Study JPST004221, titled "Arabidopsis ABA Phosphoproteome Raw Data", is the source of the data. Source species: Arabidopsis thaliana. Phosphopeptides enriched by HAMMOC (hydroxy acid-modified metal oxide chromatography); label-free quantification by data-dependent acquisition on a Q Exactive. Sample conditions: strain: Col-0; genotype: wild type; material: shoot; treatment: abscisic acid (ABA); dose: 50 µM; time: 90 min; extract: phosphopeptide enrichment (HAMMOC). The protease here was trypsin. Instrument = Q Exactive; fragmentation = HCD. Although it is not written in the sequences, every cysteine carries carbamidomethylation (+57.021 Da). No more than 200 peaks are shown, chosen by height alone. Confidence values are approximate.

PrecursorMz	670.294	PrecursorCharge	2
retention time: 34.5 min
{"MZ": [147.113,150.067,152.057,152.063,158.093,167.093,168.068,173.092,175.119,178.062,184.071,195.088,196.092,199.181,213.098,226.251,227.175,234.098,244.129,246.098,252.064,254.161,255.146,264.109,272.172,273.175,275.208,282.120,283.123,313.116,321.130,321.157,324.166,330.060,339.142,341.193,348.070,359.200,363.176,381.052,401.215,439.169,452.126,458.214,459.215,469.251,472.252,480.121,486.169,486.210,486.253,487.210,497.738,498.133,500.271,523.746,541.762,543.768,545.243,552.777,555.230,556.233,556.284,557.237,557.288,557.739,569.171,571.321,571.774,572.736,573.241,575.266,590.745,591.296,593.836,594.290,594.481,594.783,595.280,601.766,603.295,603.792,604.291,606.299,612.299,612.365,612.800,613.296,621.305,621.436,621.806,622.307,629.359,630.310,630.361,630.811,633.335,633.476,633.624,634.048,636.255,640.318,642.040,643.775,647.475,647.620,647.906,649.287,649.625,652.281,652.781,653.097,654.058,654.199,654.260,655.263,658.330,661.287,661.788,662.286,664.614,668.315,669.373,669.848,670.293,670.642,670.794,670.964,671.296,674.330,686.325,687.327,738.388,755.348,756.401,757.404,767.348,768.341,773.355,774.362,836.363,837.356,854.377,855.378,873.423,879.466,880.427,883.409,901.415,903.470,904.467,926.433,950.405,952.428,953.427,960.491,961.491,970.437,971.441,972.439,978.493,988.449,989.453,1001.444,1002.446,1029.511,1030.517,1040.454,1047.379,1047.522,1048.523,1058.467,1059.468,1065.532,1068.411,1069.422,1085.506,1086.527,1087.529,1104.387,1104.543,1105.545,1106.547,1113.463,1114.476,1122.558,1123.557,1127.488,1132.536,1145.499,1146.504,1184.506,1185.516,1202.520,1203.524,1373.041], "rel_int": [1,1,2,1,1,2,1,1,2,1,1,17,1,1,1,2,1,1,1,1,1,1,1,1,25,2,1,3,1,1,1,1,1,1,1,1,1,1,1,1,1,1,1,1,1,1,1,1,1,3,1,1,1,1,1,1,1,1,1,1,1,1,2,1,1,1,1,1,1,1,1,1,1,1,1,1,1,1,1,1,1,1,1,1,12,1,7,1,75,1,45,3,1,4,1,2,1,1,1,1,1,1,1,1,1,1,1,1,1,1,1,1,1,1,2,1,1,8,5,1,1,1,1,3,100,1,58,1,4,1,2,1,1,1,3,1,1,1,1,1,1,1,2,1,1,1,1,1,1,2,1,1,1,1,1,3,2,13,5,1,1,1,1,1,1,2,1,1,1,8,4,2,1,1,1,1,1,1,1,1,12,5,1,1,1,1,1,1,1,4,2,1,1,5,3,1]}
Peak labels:
- 175.12: y1
- 272.17: y2
- 439.17: y3
- 654.26: y5
- 767.35: y6
- 854.38: y7
- 1001.44: y8
- 1058.47: y9
- 1145.50: y10
- 1202.52: y11
- 601.77: y11 2+
- 195.09: b2
- 282.12: b3
- 339.14: b4
- 486.21: b5
- 573.24: b6
- 686.33: b7
- 773.36: b8
- 901.42: b9
- 1068.41: b10
- 158.09: y1-NH3
- 254.16: y2-H2O
- 255.15: y2-NH3
- 341.19: y3-H3PO4
- 469.25: y4-H3PO4
- 556.28: y5-H3PO4
- 636.26: y5-H2O
- 756.40: y7-H3PO4
- 836.36: y7-H2O
- 837.36: y7-NH3
- 903.47: y8-H3PO4
- 960.49: y9-H3PO4
- 1040.45: y9-H2O
- 1047.52: y10-H3PO4
- 1127.49: y10-H2O
- 1104.54: y11-H3PO4
- 1184.51: y11-H2O
- 552.78: y11-H3PO4 2+
- 264.11: b3-H2O
- 321.13: b4-H2O
- 555.23: b6-H2O
- 668.32: b7-H2O
- 755.35: b8-H2O
- 883.41: b9-H2O
- 970.44: b10-H3PO4
- 167.09: a2
- 458.21: a5
- 545.24: a6
- 658.33: a7
- 873.42: a9
- 621.31: prec-H3PO4 2+
- 661.29: prec-H2O 2+
- 670.29: prec 2+
- 196.09: b2 13C
- 273.18: y2 13C
- 283.12: b3 13C
- 459.22: a5 13C
- 487.21: b5 13C
- 556.23: b6-H2O 13C
- 557.29: y5-H3PO4 13C
- 621.81: prec-H3PO4 2+ 13C
- 622.31: prec-H3PO4 2+ 13C2
- 655.26: y5 13C
- 661.79: prec-H2O 2+ 13C
- 662.29: prec-H2O 2+ 13C2
- 670.79: prec 2+ 13C
- 671.30: prec 2+ 13C2
- 687.33: b7 13C
- 757.40: y7-H3PO4 13C
- 774.36: b8 13C
- 855.38: y7 13C
- 904.47: y8-H3PO4 13C
- 961.49: y9-H3PO4 13C
- 971.44: b10-H3PO4 13C
- 972.44: b10-H3PO4 13C2
- 1002.45: y8 13C
- 1048.52: y10-H3PO4 13C
- 1059.47: y9 13C
- 1069.42: b10 13C
- 1105.55: y11-H3PO4 13C
- 1106.55: y11-H3PO4 13C2
- 1146.50: y10 13C
- 1185.52: y11-H2O 13C
- 1203.52: y11 13C
Peptide matches:
- HGSGFSISQS(+79.97)PR (99%)
Modified residues: phosphorylation on S10
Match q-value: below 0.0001
Stretches of unproven order: none